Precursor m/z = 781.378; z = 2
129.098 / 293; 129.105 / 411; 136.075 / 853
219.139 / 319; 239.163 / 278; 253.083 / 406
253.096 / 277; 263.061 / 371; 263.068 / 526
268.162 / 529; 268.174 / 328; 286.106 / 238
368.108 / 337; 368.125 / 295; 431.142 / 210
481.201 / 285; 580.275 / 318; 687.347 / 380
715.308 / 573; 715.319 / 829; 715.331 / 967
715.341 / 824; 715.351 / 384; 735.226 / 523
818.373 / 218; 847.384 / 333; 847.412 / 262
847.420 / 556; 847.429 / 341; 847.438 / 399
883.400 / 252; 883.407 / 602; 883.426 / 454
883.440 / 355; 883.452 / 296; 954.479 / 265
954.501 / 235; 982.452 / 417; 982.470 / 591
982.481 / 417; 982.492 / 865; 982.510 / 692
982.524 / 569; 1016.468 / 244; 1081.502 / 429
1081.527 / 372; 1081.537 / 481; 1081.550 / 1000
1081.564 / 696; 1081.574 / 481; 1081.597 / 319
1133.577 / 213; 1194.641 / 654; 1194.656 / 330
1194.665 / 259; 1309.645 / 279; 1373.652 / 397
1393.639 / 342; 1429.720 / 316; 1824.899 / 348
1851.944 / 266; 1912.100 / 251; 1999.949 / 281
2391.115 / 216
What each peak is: b_11 = 1081.550, b_7 = 715.331, b_12 = 1194.641, b_9 = 883.407, y_8 = 847.420, b_10 = 982.481, y_2 = 253.083, y_3 = 368.108, y_5 = 580.275, y_4 = 481.201, b_13 = 1309.645, GDEE internal = 431.142
Best candidate: KGDEEGVPAVVIDM[Oxidation]S (strong)
Calculated mass: 1560.7341 Da | Share of listed intensity explained: 22% | From protein: Plastin-2 (LCP1, P13796) | Position in protein: 309-323

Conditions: The sample originates from Homo sapiens. Conditions of this sample: run type: fraction series; strain: IHW09090; material: HLA-homozygous B lymphoblastoid cells; medium: RPMI with 15% fetal bovine serum and sodium pyruvate; extract: HLA-DQ-bound peptides (SPVL3 antibody affinity eluate); fraction: RP-HPLC fraction 22. No digest: the peptides were measured without adding a protease. Instrument of acquisition: TripleTOF 5600.